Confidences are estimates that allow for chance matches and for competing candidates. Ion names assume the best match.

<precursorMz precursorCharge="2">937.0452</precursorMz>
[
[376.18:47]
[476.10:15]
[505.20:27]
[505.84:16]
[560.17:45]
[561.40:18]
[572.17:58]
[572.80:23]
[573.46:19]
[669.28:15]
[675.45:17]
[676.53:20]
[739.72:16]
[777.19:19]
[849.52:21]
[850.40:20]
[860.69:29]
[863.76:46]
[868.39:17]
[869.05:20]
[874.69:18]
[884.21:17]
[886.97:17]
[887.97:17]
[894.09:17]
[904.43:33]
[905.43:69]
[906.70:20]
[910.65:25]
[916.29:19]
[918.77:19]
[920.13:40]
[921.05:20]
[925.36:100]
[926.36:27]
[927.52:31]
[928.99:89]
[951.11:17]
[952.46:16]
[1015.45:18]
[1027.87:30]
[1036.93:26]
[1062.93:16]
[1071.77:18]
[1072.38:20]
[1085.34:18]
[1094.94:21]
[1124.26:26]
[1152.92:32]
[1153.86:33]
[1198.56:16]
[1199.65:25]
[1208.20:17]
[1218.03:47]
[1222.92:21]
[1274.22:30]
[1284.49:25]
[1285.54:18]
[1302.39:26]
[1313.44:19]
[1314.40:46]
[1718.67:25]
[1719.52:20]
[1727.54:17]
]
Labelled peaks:
| m/z | ion |
|---|---|
| 376.18 | y1 |
| 560.17 | y3 |
| 675.45 | y4 |
| 572.17 | b3 |
| 1198.56 | b9 |
| 1313.44 | b10 |
| 868.39 | b6-NH3 |
| 928.99 | precursor-NH3²⁺ |
Best match: (+229.16)-LNDQANTLVDLAK(+229.16)
Estimated probability: 90%
Mods: a TMT 6/10/11-plex tag on the N-terminus and a TMT 6/10/11-plex tag on K13
Molecular formula: C76[13C]8H143N19[15N]2O26
Share of listed intensity explained: 18%
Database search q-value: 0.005
Precursor neutral mass: 1872.076 Da
Stretches of unproven order: L1-D3, Q4-V9, L11-A12

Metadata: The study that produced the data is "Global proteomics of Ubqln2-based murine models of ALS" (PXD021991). The study's record names Homo sapiens and Mus musculus. The sample: material: hippocampus; tmt channels: Ubqln2 knockout and wild type littermates mixed; method: TMT10-plex SPS-MS3, Orbitrap Fusion; fraction: 8. Enzyme used for proteolysis: trypsin. Precursors were fragmented using CID. Expect fragment mass errors of up to 0.5 m/z.